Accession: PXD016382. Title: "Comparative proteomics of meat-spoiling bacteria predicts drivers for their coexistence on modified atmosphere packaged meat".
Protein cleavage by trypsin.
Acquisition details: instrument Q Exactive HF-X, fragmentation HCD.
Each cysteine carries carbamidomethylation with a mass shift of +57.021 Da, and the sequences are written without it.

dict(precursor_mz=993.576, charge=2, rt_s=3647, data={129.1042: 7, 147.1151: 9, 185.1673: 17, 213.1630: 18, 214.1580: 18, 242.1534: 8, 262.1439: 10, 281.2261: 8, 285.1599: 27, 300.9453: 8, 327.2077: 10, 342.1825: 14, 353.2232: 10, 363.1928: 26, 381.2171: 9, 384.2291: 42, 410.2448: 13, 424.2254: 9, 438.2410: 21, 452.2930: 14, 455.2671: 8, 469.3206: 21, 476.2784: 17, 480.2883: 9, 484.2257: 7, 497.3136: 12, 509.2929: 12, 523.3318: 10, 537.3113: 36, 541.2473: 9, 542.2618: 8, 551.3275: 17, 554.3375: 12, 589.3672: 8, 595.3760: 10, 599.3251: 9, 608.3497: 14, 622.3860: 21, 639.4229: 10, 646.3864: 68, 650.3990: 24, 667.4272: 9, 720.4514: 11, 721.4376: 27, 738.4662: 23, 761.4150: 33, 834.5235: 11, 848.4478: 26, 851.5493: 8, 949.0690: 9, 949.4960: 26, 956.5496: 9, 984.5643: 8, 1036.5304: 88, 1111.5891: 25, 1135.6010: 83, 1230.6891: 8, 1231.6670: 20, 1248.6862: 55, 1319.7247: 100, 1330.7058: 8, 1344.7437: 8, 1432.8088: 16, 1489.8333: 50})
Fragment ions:
y1+: 147.1151
y2+: 262.1439
y3+: 363.1928
y4+: 476.2784
y7+: 761.4150
y8+: 848.4478
y9+: 949.4960
y10+: 1036.5304
y11+: 1135.6010
y12+: 1248.6862
y13+: 1319.7247
y14+: 1432.8088
y15+: 1489.8333
b2+: 213.1630
b3+: 327.2077
b4+: 384.2291
b5+: 497.3136
b6+: 554.3375
b7+: 667.4272
b8+: 738.4662
b9+: 851.5493
y1-H2O+: 129.1042
y12-NH3+: 1231.6670
b5-NH3+: 480.2883
b6-NH3+: 537.3113
b7-NH3+: 650.3990
b8-H2O+: 720.4514
b8-NH3+: 721.4376
b9-NH3+: 834.5235
a2+: 185.1673
a5+: 469.3206
precursor-H2O++: 984.5643
GIA internal: 242.1534
LNG internal: 285.1599
NGLG internal: 342.1825
First choice: VLNGLGIAIVSTSEGVITDK (high, 99%)
Mods: none
Share of listed intensity explained: 70%
Bond coverage: 16 of 19
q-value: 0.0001
Precursor neutral mass: 1985.137 Da